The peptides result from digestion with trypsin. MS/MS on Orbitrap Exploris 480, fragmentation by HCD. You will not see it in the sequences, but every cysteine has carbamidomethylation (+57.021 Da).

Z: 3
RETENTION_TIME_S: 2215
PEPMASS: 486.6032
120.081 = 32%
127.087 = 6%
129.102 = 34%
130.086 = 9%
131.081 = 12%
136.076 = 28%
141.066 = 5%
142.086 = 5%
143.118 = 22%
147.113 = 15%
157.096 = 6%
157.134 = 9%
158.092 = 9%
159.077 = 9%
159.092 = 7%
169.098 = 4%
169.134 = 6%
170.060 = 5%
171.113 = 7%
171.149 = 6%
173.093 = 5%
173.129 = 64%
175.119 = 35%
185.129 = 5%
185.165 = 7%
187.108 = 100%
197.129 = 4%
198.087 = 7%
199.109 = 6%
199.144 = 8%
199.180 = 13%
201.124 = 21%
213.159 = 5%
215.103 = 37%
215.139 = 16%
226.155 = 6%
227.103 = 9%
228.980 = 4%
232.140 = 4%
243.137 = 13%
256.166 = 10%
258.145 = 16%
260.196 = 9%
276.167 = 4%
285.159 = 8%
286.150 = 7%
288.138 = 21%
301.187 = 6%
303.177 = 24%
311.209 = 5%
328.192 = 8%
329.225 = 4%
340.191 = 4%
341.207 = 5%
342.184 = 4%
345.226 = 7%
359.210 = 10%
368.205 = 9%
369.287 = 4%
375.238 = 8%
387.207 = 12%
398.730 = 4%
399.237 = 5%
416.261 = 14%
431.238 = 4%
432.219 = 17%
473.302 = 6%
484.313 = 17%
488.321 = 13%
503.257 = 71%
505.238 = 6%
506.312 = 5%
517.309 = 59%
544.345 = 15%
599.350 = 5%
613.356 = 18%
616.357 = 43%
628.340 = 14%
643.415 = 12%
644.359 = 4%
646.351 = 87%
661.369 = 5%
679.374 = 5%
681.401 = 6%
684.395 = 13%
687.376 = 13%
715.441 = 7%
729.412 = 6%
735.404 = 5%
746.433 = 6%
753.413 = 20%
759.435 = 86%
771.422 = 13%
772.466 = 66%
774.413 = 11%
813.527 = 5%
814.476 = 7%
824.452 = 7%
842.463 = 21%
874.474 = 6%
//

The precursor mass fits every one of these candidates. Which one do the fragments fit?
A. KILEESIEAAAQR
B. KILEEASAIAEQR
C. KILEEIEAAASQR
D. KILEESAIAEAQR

Answer: B

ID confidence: 0.99
Fragment assignments: 158.092 [y1-17], 169.134 [b3-18^2+], 175.119 [y1], 286.150 [y2-17], 303.177 [y2], 432.219 [y3], 484.313 [b4], 503.257 [y4], 613.356 [b5], 684.395 [b6], 687.376 [y6], 753.413 [b7-18], 771.422 [b7], 774.413 [y7], 824.452 [b8-18], 842.463 [b8]